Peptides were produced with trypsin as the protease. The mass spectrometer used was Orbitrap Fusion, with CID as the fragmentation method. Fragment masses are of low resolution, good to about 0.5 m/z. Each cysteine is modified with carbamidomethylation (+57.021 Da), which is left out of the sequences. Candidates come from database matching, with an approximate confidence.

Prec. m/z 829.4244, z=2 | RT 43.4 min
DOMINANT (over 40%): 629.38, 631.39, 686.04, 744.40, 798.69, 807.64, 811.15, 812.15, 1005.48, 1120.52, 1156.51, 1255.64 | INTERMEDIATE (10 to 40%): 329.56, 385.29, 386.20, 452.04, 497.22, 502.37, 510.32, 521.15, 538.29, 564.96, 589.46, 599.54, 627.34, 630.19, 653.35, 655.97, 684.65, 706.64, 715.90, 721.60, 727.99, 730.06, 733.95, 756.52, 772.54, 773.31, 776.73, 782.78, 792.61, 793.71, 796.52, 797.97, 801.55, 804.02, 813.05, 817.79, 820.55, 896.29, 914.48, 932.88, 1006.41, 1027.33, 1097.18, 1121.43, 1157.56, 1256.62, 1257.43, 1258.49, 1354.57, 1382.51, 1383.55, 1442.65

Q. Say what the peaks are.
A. 502.37 is y4, 631.39 is y5 +E, 744.40 is y6 +L, 1005.48 is y8 +NF, 1120.52 is y9 +D, 1257.43 is y10 +H, 629.38 is y10²⁺, 686.04 is y11²⁺ +I, 538.29 is b5, 653.35 is b6 +D, 914.48 is b8 +NF, 1027.33 is b9 +L, 1156.51 is b10 +E, 1255.64 is b11 +V, 1383.55 is b12 +Q, 756.52 is b13²⁺ +Q, 385.29 is y3-H2O, 386.20 is y3-NH3, 896.29 is b8-H2O, 820.55 is prec-H2O²⁺, 1006.41 is y8 M+1, 1121.43 is y9 M+1, 1157.56 is b10 M+1, 1256.62 is b11 M+1, 1258.49 is y10 M+1

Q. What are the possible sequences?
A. ASEIHDNFLEVQQK
Assignment confidence: confident

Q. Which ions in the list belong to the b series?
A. b5, b6, b8, b9, b10, b11, b12 and b13.